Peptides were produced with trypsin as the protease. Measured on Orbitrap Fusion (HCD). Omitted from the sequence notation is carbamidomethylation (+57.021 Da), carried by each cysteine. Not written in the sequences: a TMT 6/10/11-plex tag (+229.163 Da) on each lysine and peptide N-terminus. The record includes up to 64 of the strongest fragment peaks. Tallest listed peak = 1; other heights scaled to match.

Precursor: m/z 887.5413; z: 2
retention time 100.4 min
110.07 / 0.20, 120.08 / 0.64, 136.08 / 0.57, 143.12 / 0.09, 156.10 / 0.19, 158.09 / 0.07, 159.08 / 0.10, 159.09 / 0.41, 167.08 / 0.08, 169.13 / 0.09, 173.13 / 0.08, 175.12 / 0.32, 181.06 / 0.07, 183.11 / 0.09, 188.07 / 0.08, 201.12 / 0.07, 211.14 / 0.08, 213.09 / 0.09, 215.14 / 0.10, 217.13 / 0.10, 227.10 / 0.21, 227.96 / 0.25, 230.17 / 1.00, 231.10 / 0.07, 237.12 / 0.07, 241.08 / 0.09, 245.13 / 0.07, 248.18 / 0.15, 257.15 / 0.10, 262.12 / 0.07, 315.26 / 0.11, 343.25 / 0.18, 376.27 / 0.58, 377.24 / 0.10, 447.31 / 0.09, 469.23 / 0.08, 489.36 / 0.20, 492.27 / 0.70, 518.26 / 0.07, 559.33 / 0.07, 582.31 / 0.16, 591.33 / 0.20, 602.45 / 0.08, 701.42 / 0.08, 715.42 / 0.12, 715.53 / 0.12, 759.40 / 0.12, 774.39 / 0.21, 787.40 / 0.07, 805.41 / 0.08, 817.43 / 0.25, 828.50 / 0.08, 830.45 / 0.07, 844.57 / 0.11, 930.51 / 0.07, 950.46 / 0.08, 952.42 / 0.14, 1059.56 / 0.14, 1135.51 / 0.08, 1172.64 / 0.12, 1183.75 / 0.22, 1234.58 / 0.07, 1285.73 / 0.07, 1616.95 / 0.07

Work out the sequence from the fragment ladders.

A neutral mass of 1773.068 Da follows from the precursor at m/z 887.5413 with charge 2+.

y series, read from the C-terminus, beginning at water plus a proton (19.018):
y1 376.27: +357.25 = K(+229.16)
y2 489.36: +113.09 = L/I
y3 602.45: +113.09 = L/I
y4 715.53: +113.08 = L/I
y5 844.57: +129.04 = E
y 1183.75: +339.18 = a stretch of undetermined residues
Beyond the last y ion, up to the whole peptide (MH+): 590.33 = a stretch of undetermined residues

The b series goes from the N-terminus, and its starting value is a proton (1.007):
b1 377.24: +376.23 = F with the terminal +229.16
b2 492.27: +115.03 = D
b3 591.33: +99.06 = V
b5 817.43: +226.10 = a gap that could be E + P
b6 930.51: +113.08 = L/I
b7 1059.56: +129.05 = E
b8 1172.64: +113.08 = L/I
b9 1285.73: +113.09 = L/I
From: last b ion; to: whole peptide (MH+ - H2O); difference: 470.33 = a gap that could be K(+229.16) + L/I

Combined: FDV[226.10]LELLLK. These steps give only the mass of each gap. Leu and Ile weigh the same, so both are written L.

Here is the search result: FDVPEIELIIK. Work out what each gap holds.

PE weighs 226.095, for the gap of 226.10.
Calculated mass 1773.069 Da; observed 1773.068 Da.

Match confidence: firm, 99%
Fragment ions:
230.17 → intact tag
492.27 → b2+
120.08 → imm(F)
376.27 → y1+
817.43 → b5+
1183.75 → y8+
489.36 → y2+
591.33 → b3+
582.31 → int. PEIEL
1059.56 → b7+
1172.64 → b8+
715.53 → y4+
844.57 → y5+
377.24 → b1+
469.23 → int. PEIE
602.45 → y3+
1285.73 → b9+
930.51 → b6+